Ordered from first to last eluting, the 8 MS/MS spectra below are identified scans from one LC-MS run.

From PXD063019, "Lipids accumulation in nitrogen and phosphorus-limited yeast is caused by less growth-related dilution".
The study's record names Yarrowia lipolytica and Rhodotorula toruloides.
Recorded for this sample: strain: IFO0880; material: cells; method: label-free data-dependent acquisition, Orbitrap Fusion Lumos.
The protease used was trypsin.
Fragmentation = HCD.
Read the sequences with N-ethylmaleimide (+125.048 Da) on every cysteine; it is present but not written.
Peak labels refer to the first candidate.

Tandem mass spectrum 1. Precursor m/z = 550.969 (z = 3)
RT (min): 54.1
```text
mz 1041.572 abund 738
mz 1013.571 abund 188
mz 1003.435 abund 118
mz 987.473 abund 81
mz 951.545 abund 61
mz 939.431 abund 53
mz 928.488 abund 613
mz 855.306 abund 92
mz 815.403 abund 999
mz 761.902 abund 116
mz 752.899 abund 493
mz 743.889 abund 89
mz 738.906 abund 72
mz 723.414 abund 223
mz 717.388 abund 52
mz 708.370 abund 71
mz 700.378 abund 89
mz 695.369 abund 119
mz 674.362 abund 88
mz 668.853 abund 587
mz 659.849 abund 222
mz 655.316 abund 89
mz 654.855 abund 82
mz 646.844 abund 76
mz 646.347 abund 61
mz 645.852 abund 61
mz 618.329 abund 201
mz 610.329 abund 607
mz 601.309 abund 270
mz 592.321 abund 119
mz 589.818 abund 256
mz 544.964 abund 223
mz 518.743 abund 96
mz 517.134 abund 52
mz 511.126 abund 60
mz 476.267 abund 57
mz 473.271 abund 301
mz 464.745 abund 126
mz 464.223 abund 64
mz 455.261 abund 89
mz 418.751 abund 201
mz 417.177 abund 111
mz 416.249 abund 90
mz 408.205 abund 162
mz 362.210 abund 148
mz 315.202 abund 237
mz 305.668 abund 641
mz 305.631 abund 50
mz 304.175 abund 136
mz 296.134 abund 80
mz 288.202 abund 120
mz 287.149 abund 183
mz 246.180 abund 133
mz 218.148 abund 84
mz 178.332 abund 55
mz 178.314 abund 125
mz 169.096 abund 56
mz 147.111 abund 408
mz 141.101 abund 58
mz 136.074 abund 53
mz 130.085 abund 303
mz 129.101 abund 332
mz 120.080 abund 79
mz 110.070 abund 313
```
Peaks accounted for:
mz,ion
147.111,y1+ +K
218.148,y2+ +A
315.202,y3+ +P
416.249,y4+ +T
473.271,y5+ +G
610.329,y6+ +H
305.668,y6++
723.414,y7+ +L
362.210,y7++
418.751,y8++ +L
476.267,y9++ +D
674.362,y13++
304.175,b2+ +FR
601.309,b5+ +PAE
700.378,b6+ +V
815.403,b7+ +D
408.205,b7++
928.488,b8+ +L
464.745,b8++
1041.572,b9+ +L
589.818,b10++ +H
618.329,b11++ +G
668.853,b12++ +T
717.388,b13++ +P
752.899,b14++ +A
129.101,y1-H2O+
130.085,y1-NH3+
455.261,y5-H2O+
592.321,y6-H2O+
287.149,b2-NH3+
659.849,b12-H2O++
708.370,b13-H2O++
743.889,b14-H2O++
1013.571,a9+
544.964,prec-H2O+++
141.101,int PA-CO
169.096,int PA
296.134,int HGT
110.070,imm H
120.080,imm F
Suggested sequence: FRPAEVDLLHGTPAK, probability 99%
Chemical formula: C75H119N21O21 | Bond coverage: 11 of 14

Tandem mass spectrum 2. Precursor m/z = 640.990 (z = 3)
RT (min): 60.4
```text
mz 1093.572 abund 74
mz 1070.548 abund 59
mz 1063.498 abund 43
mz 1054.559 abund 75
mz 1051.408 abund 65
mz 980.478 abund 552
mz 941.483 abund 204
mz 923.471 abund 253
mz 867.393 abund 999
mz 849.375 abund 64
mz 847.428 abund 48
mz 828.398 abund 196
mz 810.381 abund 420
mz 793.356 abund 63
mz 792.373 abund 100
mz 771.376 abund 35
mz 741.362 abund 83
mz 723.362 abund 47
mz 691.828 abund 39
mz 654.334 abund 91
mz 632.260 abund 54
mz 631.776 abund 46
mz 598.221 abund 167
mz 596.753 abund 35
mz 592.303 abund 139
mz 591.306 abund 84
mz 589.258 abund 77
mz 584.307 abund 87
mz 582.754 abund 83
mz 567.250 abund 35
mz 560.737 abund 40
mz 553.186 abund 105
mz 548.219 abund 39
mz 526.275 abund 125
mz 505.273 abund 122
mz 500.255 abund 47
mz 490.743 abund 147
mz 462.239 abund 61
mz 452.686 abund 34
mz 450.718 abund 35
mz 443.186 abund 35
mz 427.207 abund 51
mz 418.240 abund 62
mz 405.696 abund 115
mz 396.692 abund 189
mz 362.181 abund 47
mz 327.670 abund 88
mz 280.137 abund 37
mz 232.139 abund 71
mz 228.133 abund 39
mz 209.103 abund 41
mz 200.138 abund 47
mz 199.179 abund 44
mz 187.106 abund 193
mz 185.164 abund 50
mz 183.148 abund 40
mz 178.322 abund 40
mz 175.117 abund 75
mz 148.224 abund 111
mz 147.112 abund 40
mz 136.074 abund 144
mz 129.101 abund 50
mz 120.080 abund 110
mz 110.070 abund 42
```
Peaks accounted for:
mz,ion
175.117,y1+ +R
232.139,y2+ +G
418.240,y4+ +SV
505.273,y5+ +S
592.303,y6+ +S
810.381,y7+ +W(+31.99)
405.696,y7++
867.393,y8+ +G
980.478,y9+ +I
490.743,y9++
1093.572,y10+ +I
209.103,b2+ +AH
280.137,b3+ +A
427.207,b4+ +F
526.275,b5+ +V
654.334,b6+ +Q
327.670,b6++
741.362,b7+ +S
828.398,b8+ +S
941.483,b9+ +I
1054.559,b10+ +I
793.356,y7-NH3+
849.375,y8-H2O+
723.362,b7-H2O+
362.181,b7-H2O++
923.471,b9-H2O+
462.239,b9-H2O++
187.106,int SV
200.138,int VQ-CO
228.133,int VQ
110.070,imm H
120.080,imm F
Suggested sequence: AHAFVQSSIIGW(+31.99)SSSVGR, probability 90%
Chemical formula: C84H129N25O27 | Bond coverage: 15 of 17 | Protein: mannose-1-phosphate guanylyltransferase (FGENESH: predicted gene_6.417, A0A061AYE4) | Organism: Rhodotorula toruloides

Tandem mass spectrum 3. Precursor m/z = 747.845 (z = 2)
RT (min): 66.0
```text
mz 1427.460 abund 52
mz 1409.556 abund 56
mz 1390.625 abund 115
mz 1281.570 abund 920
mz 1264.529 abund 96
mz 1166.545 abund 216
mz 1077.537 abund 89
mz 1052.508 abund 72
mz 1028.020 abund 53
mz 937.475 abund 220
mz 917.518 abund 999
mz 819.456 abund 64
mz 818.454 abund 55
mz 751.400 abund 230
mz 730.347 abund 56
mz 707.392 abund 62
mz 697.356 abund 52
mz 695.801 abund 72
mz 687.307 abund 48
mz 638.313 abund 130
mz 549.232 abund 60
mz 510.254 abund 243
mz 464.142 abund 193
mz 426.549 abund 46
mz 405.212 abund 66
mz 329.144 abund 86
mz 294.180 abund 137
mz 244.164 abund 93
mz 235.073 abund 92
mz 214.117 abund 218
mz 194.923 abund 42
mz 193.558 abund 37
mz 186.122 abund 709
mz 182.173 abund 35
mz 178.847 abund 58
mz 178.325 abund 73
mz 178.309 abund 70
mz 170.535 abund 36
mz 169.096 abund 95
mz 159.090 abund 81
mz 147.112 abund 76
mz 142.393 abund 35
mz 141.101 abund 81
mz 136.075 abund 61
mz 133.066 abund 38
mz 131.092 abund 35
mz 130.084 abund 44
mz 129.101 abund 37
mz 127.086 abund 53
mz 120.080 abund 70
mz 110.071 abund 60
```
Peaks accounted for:
mz,ion
147.112,y1+ +K
294.180,y2+ +F
510.254,y4+ +SE
638.313,y5+ +Q
751.400,y6+ +L
937.475,y7+ +W
1052.508,y8+ +D
1166.545,y9+ +N
1281.570,y10+ +D
214.117,b2+ +NV
329.144,b3+ +D
129.101,y1-H2O+
130.084,y1-NH3+
405.212,y3-H2O+
186.122,a2+
120.080,imm F
159.090,imm W
Suggested sequence: NVDNDWLQSEFK, probability 99%
Chemical formula: C66H95N17O23 | Bond coverage: 9 of 11

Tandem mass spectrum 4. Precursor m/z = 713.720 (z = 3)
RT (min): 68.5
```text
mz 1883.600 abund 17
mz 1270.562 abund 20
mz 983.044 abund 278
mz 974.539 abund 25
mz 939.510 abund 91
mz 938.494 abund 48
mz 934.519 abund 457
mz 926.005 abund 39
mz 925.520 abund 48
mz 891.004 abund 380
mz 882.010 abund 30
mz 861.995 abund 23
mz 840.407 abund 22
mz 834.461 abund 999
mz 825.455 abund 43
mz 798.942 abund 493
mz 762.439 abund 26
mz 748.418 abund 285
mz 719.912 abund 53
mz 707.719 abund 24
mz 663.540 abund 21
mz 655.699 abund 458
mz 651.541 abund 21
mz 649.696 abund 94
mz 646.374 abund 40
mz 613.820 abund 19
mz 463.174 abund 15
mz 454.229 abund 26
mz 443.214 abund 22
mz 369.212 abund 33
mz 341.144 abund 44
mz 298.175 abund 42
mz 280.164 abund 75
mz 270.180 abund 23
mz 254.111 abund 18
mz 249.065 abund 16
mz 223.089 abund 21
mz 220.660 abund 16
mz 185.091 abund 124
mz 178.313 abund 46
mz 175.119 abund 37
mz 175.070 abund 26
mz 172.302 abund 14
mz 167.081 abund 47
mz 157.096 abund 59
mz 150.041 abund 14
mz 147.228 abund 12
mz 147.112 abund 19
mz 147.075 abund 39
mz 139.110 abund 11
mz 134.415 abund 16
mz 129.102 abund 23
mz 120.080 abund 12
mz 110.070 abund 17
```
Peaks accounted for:
mz,ion
175.119,y1+ +R
646.374,y11++
719.912,y12++ +F
748.418,y13++ +G
798.942,y14++ +T
834.461,y15++ +A
891.004,y16++ +I
934.519,y17++ +S
983.044,y18++ +P
655.699,y18+++
175.070,b2+ +SS
825.455,y15-H2O++
925.520,y17-H2O++
926.005,y17-NH3++
974.539,y18-NH3++
254.111,b3-H2O+
341.144,b4-H2O+
454.229,b5-H2O+
147.075,a2+
707.719,prec-H2O+++
157.096,int SP-CO
167.081,int SP-H2O
185.091,int SP
280.164,int PSI-H2O
298.175,int PSI
369.212,int PSIA
110.070,imm H
120.080,imm F
Suggested sequence: SSPSIATGFGMHLAQPLLRR, probability 90%
Chemical formula: C94H155N29O26S | Bond coverage: 9 of 19

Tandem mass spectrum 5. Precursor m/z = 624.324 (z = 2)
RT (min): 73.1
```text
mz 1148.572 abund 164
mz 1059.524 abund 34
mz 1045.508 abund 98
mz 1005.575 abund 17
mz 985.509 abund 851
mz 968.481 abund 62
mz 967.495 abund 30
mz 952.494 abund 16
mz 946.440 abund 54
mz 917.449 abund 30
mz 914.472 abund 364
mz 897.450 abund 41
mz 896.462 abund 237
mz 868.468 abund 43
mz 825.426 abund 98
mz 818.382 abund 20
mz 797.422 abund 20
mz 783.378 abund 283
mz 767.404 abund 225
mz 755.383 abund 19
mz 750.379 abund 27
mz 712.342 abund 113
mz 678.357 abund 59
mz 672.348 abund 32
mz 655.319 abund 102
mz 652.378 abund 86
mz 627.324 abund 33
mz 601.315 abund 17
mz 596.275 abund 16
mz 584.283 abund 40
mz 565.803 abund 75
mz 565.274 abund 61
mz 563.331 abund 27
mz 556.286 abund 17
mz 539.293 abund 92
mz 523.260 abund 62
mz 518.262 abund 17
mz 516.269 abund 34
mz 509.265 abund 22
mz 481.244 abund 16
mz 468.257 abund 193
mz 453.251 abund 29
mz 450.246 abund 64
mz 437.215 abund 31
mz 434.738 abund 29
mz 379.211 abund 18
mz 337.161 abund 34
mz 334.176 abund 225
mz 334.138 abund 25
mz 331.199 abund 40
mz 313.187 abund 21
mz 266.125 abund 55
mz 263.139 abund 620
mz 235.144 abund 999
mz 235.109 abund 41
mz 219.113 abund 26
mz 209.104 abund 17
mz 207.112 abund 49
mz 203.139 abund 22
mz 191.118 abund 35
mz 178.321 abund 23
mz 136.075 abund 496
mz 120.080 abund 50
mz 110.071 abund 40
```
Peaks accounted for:
mz,ion
203.139,y2+ +LA
331.199,y3+ +Q
468.257,y4+ +H
539.293,y5+ +A
652.378,y6+ +L
767.404,y7+ +D
914.472,y8+ +F
985.509,y9+ +A
1148.572,y10+ +Y
263.139,b2+ +VY
334.176,b3+ +A
481.244,b4+ +F
596.275,b5+ +D
917.449,b8+ +LAH
1045.508,b9+ +Q
523.260,b9++
313.187,y3-H2O+
450.246,y4-H2O+
750.379,y7-NH3+
896.462,y8-H2O+
897.450,y8-NH3+
967.495,y9-H2O+
968.481,y9-NH3+
235.144,a2+
453.251,a4+
191.118,int AF-CO
207.112,int YA-CO
209.104,int AH
219.113,int AF
235.109,int YA
266.125,int HQ
334.138,int AFD
337.161,int AHQ
379.211,int HQL
437.215,int DLAH
110.071,imm H
120.080,imm F
136.075,imm Y
Suggested sequence: VYAFDLAHQLA, probability 99%
Chemical formula: C59H86N14O16 | Bond coverage: 9 of 10

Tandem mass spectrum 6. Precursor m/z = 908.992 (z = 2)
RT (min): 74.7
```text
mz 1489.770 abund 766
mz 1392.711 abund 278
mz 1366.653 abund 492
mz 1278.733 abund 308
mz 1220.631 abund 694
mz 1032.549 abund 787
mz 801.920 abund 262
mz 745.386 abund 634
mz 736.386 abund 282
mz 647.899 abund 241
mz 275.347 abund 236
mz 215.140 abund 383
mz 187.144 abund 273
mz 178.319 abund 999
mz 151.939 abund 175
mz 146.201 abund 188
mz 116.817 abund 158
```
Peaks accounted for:
mz,ion
1032.549,y9+
1220.631,y11+ +TS
1392.711,y13+ +TA
1489.770,y14+ +P
745.386,y14++
801.920,y15++ +L
215.140,b2+ +TL
736.386,y14-H2O++
187.144,a2+
Suggested sequence: TLLPTATSPANDTLFVR, probability 90%
Chemical formula: C81H133N21O26 | Bond coverage: 5 of 16

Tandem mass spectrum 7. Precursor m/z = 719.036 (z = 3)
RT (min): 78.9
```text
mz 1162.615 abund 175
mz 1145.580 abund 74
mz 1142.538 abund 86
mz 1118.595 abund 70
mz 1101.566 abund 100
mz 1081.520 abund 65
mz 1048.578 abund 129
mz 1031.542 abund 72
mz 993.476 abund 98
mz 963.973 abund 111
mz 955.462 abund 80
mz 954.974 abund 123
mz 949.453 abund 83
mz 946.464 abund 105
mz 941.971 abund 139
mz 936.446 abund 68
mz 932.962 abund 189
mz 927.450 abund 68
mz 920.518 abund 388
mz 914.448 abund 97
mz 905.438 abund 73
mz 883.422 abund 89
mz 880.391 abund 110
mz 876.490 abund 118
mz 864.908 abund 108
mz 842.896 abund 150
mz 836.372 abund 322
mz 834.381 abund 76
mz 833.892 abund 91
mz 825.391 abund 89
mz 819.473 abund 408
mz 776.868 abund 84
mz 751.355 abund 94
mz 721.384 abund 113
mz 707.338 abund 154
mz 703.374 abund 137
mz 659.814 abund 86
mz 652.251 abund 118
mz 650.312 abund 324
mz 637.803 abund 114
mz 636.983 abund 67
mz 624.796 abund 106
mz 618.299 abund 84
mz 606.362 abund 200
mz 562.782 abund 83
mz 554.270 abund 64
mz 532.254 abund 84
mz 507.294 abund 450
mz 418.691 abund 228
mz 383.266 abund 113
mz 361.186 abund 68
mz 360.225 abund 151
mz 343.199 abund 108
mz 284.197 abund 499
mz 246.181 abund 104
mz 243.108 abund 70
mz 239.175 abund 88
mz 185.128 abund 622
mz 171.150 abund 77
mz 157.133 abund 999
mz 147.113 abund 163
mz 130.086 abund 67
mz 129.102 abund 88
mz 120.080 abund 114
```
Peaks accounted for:
mz,ion
147.113,y1+ +K
246.181,y2+ +V
360.225,y3+ +N
507.294,y4+ +F
606.362,y5+ +V
819.473,y7+ +VN
920.518,y8+ +T
1048.578,y9+ +Q
1162.615,y10+ +N
936.446,y16++
185.128,b2+ +AI
284.197,b3+ +V
383.266,b4+ +V
650.312,b6+ +D(+23.96)Q
751.355,b7+ +T
880.391,b8+ +E
993.476,b9+ +I
129.102,y1-H2O+
130.086,y1-NH3+
343.199,y3-NH3+
703.374,y6-NH3+
1031.542,y9-NH3+
927.450,y16-H2O++
157.133,a2+
243.108,int NQ
361.186,int NVF
120.080,imm F
Suggested sequence: AIVVDQTEINQTVNVFNVK and an aluminium ion in place of three protons (+23.958 Da), position not fixed by the fragments, probability 90%

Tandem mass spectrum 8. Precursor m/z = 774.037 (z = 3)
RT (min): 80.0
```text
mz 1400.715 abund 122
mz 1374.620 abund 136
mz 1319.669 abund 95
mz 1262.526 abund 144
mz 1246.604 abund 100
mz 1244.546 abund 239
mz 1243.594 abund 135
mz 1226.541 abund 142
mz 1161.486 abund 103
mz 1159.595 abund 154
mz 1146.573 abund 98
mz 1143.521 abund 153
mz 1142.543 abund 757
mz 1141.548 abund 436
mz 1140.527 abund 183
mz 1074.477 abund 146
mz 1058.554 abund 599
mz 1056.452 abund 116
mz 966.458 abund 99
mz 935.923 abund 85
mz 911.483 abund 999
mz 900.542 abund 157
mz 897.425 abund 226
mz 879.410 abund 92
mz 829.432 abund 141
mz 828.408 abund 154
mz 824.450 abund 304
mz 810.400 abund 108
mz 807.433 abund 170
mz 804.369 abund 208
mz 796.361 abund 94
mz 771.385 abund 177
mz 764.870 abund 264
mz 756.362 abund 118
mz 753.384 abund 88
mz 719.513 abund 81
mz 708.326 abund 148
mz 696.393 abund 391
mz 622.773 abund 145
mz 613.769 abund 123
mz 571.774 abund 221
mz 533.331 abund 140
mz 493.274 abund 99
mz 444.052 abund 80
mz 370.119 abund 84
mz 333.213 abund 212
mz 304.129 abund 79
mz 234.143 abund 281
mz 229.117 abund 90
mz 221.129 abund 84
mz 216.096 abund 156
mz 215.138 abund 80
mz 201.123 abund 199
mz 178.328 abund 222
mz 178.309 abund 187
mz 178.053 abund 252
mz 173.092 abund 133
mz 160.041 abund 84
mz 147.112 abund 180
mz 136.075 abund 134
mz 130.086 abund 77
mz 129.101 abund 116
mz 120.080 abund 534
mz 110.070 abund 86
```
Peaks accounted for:
mz,ion
147.112,y1+ +K
234.143,y2+ +S
333.213,y3+ +V
533.331,y5+ +TV
696.393,y6+ +Y
824.450,y7+ +Q
911.483,y8+ +S
1058.554,y9+ +F
1159.595,y10+ +T
493.274,b4+
129.101,y1-H2O+
130.086,y1-NH3+
807.433,y7-NH3+
215.138,a2+
110.070,imm H
120.080,imm F
136.075,imm Y
Suggested sequence: ELLHFM(+15.99)GCSTFSQYTVVSK isolated at M+2, probability 98%
Chemical formula: C104H156N24O32S2 | Bond coverage: 10 of 18